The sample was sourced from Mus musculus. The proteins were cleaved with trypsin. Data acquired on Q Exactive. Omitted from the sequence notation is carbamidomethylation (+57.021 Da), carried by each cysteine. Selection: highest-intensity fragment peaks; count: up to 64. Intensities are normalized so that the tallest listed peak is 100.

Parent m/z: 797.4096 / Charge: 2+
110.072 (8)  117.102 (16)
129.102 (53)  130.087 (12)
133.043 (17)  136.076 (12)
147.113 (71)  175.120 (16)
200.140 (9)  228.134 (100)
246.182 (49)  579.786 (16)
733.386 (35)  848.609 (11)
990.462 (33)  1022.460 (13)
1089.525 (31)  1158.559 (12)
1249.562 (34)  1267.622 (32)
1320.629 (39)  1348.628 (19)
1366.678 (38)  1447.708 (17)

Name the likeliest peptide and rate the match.
1) VQVGDGRDYVCVVK, probability 99%

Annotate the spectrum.
m/z 228.134: b2
m/z 147.113: y1
m/z 129.102: y1-H2O
m/z 246.182: y2
m/z 1320.629: a12
m/z 1366.678: y12
m/z 1249.562: b11
m/z 990.462: b9
m/z 1267.622: y11
m/z 1089.525: b10
m/z 1348.628: b12
m/z 1447.708: b13
m/z 133.043: imm. C(cam)
m/z 136.076: imm. Y
m/z 130.087: y1-NH3
m/z 200.140: a2

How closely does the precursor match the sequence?
Theoretical m/z = 797.4063, thus error = +4.1 ppm.

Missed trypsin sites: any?
The number of missed sites is 1: after R7.